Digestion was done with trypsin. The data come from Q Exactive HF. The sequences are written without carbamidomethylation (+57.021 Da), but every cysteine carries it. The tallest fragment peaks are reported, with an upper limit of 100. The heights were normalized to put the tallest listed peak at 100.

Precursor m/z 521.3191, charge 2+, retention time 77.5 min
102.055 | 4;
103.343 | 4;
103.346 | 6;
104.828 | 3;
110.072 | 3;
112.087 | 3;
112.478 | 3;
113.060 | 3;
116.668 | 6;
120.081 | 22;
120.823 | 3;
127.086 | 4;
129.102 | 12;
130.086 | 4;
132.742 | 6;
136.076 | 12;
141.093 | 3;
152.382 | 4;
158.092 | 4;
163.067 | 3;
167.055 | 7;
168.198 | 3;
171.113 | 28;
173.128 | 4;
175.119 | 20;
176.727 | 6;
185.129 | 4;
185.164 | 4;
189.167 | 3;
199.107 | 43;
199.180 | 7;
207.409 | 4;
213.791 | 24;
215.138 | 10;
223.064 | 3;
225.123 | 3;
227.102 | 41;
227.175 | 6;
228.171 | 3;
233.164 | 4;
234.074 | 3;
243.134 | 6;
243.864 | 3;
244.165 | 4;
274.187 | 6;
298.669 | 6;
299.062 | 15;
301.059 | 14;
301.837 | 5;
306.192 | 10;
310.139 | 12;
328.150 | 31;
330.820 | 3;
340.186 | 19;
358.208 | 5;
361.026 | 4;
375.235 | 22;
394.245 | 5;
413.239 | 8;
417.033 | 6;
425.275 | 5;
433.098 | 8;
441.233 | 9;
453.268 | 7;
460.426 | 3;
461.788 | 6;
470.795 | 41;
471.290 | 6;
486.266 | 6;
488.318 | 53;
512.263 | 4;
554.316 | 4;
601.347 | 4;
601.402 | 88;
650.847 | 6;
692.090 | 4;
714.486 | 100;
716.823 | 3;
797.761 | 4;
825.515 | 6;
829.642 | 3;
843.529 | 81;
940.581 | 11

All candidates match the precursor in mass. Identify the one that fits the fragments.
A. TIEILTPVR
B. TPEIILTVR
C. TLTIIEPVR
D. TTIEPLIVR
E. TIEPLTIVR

B
b and y ions matched in the spectrum: 5 for A, 13 for B, 5 for C, 4 for D and 9 for E.

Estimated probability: 0.99
Ions assigned:
* 102.06 = imm. E
* 112.09 = imm. R-NH3
* 158.09 = y1-NH3
* 171.11 = a2
* 175.12 = y1
* 199.11 = b2
* 199.18 = int(II-CO)
* 215.14 = int(LT)
* 225.12 = int(EI-H2O)
* 227.10 = int(PE)
* 227.18 = int(II)
* 243.13 = int(EI)
* 274.19 = y2
* 310.14 = b3-H2O
* 328.15 = b3
* 340.19 = int(PEI)
* 358.21 = y3-NH3
* 375.24 = y3
* 413.24 = a4
* 441.23 = b4
* 453.27 = int(PEII)
* 461.79 = y8-H2O 2+
* 470.80 = y8 2+
* 471.29 = y4-NH3
* 488.32 = y4
* 554.32 = b5
* 601.40 = y5
* 714.49 = y6
* 825.52 = y7-H2O
* 843.53 = y7
* 940.58 = y8